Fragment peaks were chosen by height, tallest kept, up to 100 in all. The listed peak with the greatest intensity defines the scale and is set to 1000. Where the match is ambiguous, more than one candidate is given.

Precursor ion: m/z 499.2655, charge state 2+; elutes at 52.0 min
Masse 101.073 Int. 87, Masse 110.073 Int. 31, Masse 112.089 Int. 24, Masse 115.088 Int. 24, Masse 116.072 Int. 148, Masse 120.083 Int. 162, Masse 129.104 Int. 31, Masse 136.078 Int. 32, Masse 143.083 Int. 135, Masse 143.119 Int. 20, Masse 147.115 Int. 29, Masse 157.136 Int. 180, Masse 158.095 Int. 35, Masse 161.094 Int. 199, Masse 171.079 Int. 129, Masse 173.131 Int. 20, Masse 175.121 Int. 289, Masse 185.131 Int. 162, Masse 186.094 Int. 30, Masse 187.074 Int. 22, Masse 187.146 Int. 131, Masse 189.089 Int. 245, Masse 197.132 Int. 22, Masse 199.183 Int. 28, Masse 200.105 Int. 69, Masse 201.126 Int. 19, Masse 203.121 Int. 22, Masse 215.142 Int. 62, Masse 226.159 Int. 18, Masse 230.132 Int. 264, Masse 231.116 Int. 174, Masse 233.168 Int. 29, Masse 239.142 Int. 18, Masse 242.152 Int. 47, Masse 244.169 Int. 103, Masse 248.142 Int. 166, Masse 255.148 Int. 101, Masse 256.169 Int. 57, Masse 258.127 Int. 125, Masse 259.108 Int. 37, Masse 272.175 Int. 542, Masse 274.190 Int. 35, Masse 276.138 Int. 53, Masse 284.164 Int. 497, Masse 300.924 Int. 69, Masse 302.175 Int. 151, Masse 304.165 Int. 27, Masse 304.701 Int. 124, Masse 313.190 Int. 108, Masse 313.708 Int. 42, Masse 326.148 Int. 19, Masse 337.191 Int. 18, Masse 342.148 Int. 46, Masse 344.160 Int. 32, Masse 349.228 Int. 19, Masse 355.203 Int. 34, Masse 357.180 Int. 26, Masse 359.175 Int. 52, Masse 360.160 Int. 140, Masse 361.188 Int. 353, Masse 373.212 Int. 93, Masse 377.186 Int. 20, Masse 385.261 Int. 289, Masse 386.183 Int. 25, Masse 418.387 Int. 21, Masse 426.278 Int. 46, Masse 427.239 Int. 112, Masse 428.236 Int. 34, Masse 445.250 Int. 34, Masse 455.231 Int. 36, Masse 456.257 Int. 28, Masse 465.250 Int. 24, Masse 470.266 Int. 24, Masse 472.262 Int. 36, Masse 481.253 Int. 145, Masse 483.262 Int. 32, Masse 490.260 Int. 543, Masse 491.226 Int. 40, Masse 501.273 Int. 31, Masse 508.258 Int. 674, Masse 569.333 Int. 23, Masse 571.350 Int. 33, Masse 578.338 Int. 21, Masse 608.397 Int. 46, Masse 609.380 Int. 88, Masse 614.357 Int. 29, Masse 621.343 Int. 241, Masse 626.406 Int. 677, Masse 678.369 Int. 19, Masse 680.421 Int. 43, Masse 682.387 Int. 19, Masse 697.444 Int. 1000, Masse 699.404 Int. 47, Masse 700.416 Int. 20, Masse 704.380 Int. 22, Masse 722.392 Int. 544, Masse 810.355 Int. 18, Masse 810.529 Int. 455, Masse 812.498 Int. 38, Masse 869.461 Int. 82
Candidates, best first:
  QFTLFGER	99%
Modified residues: none; Intensity explained: 32%; Bonds covered: 7 of 7; Protein match: RsmF rRNA methyltransferase first C-terminal domain-containing protein (KII88_07430, A0AB35G068); Species: Leuconostoc gelidum; Residues whose order the peaks leave open: none
Peaks accounted for:
101.073  a1
112.089  Imm-R-NH3
120.083  Imm-F
158.095  y1-NH3
175.121  y1
248.142  a2
258.127  b2-H2O
259.108  b2-NH3
276.138  b2
304.165  y2
344.160  y3-NH3
359.175  b3-H2O
360.160  b3-NH3
361.188  y3
377.186  b3
472.262  b4-H2O
490.260  precursor-H2O²⁺
491.226  y4-NH3
508.258  y4
621.343  y5
704.380  y6-H2O
722.392  y6
869.461  y7
Looks chimeric with: STLAQLIPR [z=2] - b2 189.089, y2 272.175, b3 302.175, b4 373.212, y3 385.261, b5 501.273, b6 614.357, y5 626.406, y6 697.444, y7 810.529

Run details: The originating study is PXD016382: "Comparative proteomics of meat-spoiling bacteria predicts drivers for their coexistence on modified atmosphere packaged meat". Recorded for this sample: material: bacterial cells; medium: meat simulation medium; time: exponential growth phase. Enzyme: trypsin. Precursors were fragmented using HCD; instrument: Q Exactive HF-X.